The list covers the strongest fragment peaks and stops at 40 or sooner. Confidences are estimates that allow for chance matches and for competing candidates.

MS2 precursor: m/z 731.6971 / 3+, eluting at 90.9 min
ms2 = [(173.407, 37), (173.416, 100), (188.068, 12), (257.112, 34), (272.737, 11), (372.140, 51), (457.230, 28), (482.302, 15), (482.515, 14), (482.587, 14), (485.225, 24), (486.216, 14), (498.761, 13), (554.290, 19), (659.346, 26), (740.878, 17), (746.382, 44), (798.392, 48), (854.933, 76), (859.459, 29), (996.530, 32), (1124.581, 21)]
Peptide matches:
#1 (fo)-IDDIIDQEVQHLSGGELQR 85%
Modifications: formylation on the N-terminus
Intensity explained: 67%
Bonds covered: 10 of 18
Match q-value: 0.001
Protein match: Translation initiation factor RLI1 (RLI1, Q03195)
Protein positions: 457-475
Protein's organism: Saccharomyces cerevisiae
Order not fixed by the main ion series: I1-D2, Q7-V9, G14-R19
Fragment assignments:
y15(2+) 854.933
b3 372.140
y14(2+) 798.392
y7 746.382
b2 257.112
y9 996.530
y8 859.459
a4 457.230
y6 659.346
b4 485.225
y10 1124.581
y13(2+) 740.878
IDQE internal 486.216
y9(2+) 498.761

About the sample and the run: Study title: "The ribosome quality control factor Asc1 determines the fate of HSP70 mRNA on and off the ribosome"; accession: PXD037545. Material from Saccharomyces cerevisiae was analysed. Digestion enzyme: trypsin. Source instrument: Orbitrap Fusion.